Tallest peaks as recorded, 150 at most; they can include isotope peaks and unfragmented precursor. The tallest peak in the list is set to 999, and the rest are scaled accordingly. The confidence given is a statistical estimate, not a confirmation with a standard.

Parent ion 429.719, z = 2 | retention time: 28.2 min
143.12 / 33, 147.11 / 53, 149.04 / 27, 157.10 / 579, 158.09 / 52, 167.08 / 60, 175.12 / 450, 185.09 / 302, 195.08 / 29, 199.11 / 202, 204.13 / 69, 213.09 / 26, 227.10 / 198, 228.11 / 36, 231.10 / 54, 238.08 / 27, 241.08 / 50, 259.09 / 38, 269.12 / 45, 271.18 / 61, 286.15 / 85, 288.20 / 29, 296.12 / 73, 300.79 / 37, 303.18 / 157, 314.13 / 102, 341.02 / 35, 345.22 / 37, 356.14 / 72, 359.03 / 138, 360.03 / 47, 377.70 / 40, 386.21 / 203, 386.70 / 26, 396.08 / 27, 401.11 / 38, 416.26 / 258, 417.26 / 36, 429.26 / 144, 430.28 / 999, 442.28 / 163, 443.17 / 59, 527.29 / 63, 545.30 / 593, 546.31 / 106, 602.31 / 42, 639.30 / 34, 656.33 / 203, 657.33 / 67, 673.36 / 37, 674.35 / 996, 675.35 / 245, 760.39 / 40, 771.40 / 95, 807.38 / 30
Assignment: SPEEIQR
Conf.: 0.99
Modifications: none; Molecular formula: C35H59N11O14; Monoisotopic mass: 857.4243 Da; Bonds covered: 6 of 6; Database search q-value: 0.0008; Observed mass: 857.423 Da
Fragment matches: 175.12 (y1); 303.18 (y2); 416.26 (y3); 545.30 (y4); 674.35 (y5); 771.40 (y6); 386.21 (y6²⁺); 185.09 (b2); 314.13 (b3); 443.17 (b4); 158.09 (y1-NH3); 286.15 (y2-NH3); 527.29 (y4-H2O); 656.33 (y5-H2O); 167.08 (b2-H2O); 296.12 (b3-H2O); 157.10 (a2); 199.11 (PE-CO internal); 227.10 (PE internal); 231.10 (EE-CO internal); 241.08 (EE-H2O internal); 259.09 (EE internal); 356.14 (PEE internal); 228.11 (PE internal M+1); 546.31 (y4 M+1); 657.33 (y5-H2O M+1); 675.35 (y5 M+1)

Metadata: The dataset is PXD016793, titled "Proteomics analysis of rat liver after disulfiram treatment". The sample derives from Rattus norvegicus. Protease: trypsin. MS2 spectra: HCD, acquired on Q Exactive.